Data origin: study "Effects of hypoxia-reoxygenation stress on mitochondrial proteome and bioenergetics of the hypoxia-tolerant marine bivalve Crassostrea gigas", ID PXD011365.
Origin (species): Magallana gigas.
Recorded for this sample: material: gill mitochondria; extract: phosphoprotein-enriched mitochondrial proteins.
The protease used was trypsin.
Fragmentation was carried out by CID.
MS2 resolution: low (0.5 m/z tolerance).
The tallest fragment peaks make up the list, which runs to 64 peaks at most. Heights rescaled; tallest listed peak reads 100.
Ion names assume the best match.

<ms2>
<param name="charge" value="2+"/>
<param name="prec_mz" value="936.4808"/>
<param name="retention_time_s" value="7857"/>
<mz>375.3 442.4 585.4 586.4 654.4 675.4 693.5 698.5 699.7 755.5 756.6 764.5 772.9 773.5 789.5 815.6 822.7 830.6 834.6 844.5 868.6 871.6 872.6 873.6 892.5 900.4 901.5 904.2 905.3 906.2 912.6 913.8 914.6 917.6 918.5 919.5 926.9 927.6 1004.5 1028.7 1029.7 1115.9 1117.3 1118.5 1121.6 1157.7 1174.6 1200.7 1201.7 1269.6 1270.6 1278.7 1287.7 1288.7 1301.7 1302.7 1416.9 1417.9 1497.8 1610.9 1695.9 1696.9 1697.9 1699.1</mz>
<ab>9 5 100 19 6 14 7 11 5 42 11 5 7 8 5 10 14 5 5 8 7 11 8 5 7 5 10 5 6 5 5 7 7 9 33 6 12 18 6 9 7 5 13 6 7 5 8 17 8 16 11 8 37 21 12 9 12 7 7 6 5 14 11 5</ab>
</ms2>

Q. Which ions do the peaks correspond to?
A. {"y3": 375.3, "y5": 585.4, "y6": 698.5, "y7": 755.5, "y8": 868.6, "y9": 1028.7, "y11": 1200.7, "y12": 1301.7, "y13": 1416.9, "y14++": 772.9, "y15++": 822.7, "b8": 844.5, "b9": 1004.5, "b11": 1174.6, "b12": 1287.7, "b14": 1497.8, "b15": 1610.9, "b16": 1697.9, "b6-H2O": 654.4, "b12-H2O": 1269.6, "precursor-H2O++": 927.6, "y5 isotope": 586.4, "y6 isotope": 699.7, "y7 isotope": 756.6, "y9 isotope": 1029.7, "y11 isotope": 1201.7, "b12 isotope": 1288.7, "y12 isotope": 1302.7, "y13 isotope": 1417.9, "b16 isotope": 1699.1}

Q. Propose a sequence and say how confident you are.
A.
* IDVQDTGDC[+57.0215]LGLPILSR, almost certain